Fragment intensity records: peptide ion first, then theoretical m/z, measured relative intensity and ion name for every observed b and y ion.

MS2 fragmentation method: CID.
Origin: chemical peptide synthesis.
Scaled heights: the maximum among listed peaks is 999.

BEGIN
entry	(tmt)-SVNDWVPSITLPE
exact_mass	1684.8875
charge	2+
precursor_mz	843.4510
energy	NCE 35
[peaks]
• 1441.789	999 = b11
• 930.488	841 = b6
• 756.414	486 = y7
• 245.113	184 = y2
• 1227.657	158 = b9
• 1328.705	66 = b10
• 358.197	53 = y3
• 459.245	39 = y4
• 831.420	39 = b5
• 1114.573	13 = b8
END

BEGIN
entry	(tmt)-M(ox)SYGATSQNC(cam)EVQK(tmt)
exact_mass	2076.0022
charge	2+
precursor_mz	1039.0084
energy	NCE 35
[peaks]
• 1221.609	999 = y8
• 1322.657	999 = y9
• 504.334	500 = y2
• 603.403	500 = y3
• 1450.716	500 = y11
END

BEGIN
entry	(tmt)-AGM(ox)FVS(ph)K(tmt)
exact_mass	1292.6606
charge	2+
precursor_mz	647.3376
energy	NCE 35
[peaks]
• 376.276	999 = y1
• 751.401	380 = b5
• 543.274	260 = y2
• 301.207	200 = b1
• 505.264	170 = b3
• 652.333	110 = b4
• 993.468	100 = y6
• 358.229	90 = b2
• 789.411	80 = y4
• 918.399	70 = b6
• 936.446	70 = y5
• 395.209	50 = y4++
• 468.727	10 = y5++
END

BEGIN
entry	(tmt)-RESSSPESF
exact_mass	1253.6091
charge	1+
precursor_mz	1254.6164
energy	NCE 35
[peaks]
• 1002.505	999 = b7
• 1089.537	230 = b8
• 386.271	70 = b1
• 776.410	70 = b5
• 515.314	40 = b2
• 873.463	40 = b6
• 689.378	30 = b4
• 479.214	20 = y4
• 602.346	20 = b3
• 740.310	20 = y7
END

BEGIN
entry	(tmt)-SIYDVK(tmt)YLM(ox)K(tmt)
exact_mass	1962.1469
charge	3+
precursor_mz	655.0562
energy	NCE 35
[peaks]
• 708.377	999 = b4
• 628.396	599 = y6++
• 720.929	400 = b8++
• 636.395	200 = y3
END

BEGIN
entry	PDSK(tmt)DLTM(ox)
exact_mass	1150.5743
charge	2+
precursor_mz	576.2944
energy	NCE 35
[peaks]
• 493.771	999 = b7++
• 986.536	915 = b7
• 885.488	841 = b6
• 443.248	547 = b6++
• 267.101	494 = y2
• 772.404	473 = b5
• 386.706	252 = b5++
• 657.377	231 = b4
• 329.192	200 = b4++
• 166.053	137 = y1
• 213.087	126 = b2
• 470.255	126 = y6++
• 380.185	116 = y3
• 939.502	105 = y6
• 527.768	95 = y7++
• 495.212	84 = y4
• 426.739	74 = y5++
• 852.470	74 = y5
• 300.119	53 = b3
• 1054.529	32 = y7
END

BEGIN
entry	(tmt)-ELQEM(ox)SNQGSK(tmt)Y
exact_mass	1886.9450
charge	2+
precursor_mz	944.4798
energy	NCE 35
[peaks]
• 853.943	999 = b11++
• 1012.526	250 = y7
• 729.398	230 = b4
• 683.393	190 = y4
• 600.355	160 = b3
• 359.213	110 = b1
• 1159.562	100 = y8
• 472.297	90 = b2
• 876.433	90 = b5
• 925.494	90 = y6
• 1205.567	90 = b8
• 506.767	80 = y7++
• 539.339	80 = y2
• 811.451	80 = y5
• 1288.604	80 = y9
• 626.371	70 = y3
• 1416.663	50 = y10
• 1529.747	50 = y11
• 1077.508	40 = b7
• 1349.620	30 = b10
• 708.835	20 = y10++
• 765.377	20 = y11++
• 963.465	20 = b6
• 1262.588	20 = b9
END

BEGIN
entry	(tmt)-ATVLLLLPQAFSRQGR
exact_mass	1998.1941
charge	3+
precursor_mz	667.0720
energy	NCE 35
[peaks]
• 840.576	999 = b6
• 727.492	969 = b5
• 523.778	759 = y9++
• 850.004	689 = y15++
• 614.407	559 = b4
• 913.049	539 = b15++
• 953.660	460 = b7
• 750.401	390 = y6
• 1046.549	320 = y9
• 636.862	290 = y11++
• 501.323	250 = b3
• 799.480	230 = y14++
• 693.404	170 = y12++
• 603.332	160 = y5
• 580.320	150 = y10++
• 820.508	150 = b13++
• 402.255	120 = b2
• 821.438	120 = y7
• 301.207	90 = b1
• 360.199	90 = y3
• 516.300	80 = y4
• 1178.771	80 = b9
• 375.704	60 = y6++
• 411.222	60 = y7++
• 884.538	60 = b14++
• 1159.633	60 = y10
• 302.170	40 = y5++
• 949.496	30 = y8
• 475.252	20 = y8++
• 232.140	10 = y2
• 1272.717	10 = y11
END

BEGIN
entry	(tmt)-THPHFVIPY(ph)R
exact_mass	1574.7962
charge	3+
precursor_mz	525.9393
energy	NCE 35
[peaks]
• 468.277	999 = b2
• 425.232	669 = b5++
• 628.285	549 = y4
• 727.354	549 = y5
• 874.422	549 = y6
• 474.766	490 = b6++
• 351.698	440 = b4++
• 515.201	390 = y3
• 554.771	380 = y8++
• 506.244	150 = y7++
• 702.388	80 = b4
• 331.218	50 = b1
• 531.308	40 = b7++
• 701.350	40 = b9++
• 175.119	20 = y1
• 565.330	20 = b3
• 579.835	20 = b8++
• 1011.481	20 = y7
• 314.646	10 = y4++
• 418.149	10 = y2
• 437.715	10 = y6++
END

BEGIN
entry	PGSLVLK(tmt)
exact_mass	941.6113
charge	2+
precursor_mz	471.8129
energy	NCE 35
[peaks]
• 489.360	999 = y2
• 376.276	746 = y1
• 454.266	686 = b5
• 588.428	301 = y3
• 355.198	217 = b4
• 567.350	144 = b6
• 242.114	96 = b3
• 423.287	36 = y6++
• 788.544	36 = y5
• 155.081	24 = b2
• 701.512	24 = y4
END

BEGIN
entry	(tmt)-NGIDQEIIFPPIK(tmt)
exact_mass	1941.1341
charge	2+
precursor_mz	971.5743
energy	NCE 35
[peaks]
• 943.618	999 = y6
• 683.465	979 = y4
• 1259.683	589 = b9
• 1112.615	390 = b8
• 629.346	330 = b4
• 830.534	300 = y5
• 999.531	240 = b7
• 886.447	230 = b6
• 1313.803	130 = y9
• 376.276	110 = y1
• 586.413	110 = y3
• 1056.702	70 = y7
• 757.404	50 = b5
• 514.319	40 = b3
• 401.235	30 = b2
• 1428.830	30 = y10
• 1566.873	30 = b12
• 344.213	20 = b1
• 489.360	20 = y2
• 1185.745	20 = y8
• 1356.736	10 = b10
• 1598.936	10 = y12
END

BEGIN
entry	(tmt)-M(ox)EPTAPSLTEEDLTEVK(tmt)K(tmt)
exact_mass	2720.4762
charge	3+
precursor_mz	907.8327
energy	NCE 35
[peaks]
• 1108.625	999 = y16++
• 588.392	624 = y6++
• 974.056	500 = y13++
• 733.534	375 = y2
• 1009.575	375 = y14++
• 1173.602	375 = b9
• 376.276	250 = y1
• 775.386	250 = b5
• 416.805	125 = y3++
• 506.248	125 = b2
• 645.905	125 = y7++
• 710.427	125 = y8++
• 832.602	125 = y3
• 1062.692	125 = y5
END

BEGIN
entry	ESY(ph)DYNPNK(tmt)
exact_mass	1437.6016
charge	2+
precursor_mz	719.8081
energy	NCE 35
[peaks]
• 587.371	999 = y3
• 701.414	360 = y4
• 852.245	180 = b6
• 376.276	70 = y1
• 655.287	40 = y8++
• 738.202	40 = b5
• 864.478	40 = y5
• 490.319	30 = y2
• 611.771	30 = y7++
• 979.505	30 = y6
• 575.138	20 = b4
• 1063.340	20 = b8
END